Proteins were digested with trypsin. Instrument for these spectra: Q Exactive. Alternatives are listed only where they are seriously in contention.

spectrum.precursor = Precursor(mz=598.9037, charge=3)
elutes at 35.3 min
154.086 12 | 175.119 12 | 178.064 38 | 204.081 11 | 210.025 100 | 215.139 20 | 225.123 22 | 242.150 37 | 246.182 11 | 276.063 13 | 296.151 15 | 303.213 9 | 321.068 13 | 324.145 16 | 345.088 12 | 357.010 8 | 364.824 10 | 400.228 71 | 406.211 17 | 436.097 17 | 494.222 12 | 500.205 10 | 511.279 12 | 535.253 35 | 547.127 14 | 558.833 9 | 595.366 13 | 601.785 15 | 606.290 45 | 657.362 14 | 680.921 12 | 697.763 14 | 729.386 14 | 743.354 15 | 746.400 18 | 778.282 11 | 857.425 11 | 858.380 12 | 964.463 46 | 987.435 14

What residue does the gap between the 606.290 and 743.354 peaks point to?
The gap comes to 137.064. The residue that fits is histidine (H), residue mass 137.059.

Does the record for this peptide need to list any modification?
Reportable modification: yes; carbamidomethylation on C3, carbamidomethylation on C4 and carbamidomethylation on C12.

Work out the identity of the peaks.
y(2) +VK 246.182, y(3) +C[Carbamidomethyl] 406.211, y(4) +E 535.253, y(5) +A 606.290, y(6) +H 743.354, y(7) +D 858.380, y(8) +E 987.435, y(8)²⁺ 494.222, b(2) +LQ 242.150, b(2)-NH3 225.123, C[Carbamidomethyl]C[Carbamidomethyl]D internal 436.097

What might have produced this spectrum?
LQC[Carbamidomethyl]C[Carbamidomethyl]DMEDHAEC[Carbamidomethyl]VK (0.99)

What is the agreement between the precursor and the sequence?
A theoretical m/z of 598.9020 puts the error at +2.9 ppm.

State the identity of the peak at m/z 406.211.
That's y(3) at m/z 406.211, in other words the last 3 residues (CVK), charge 1+.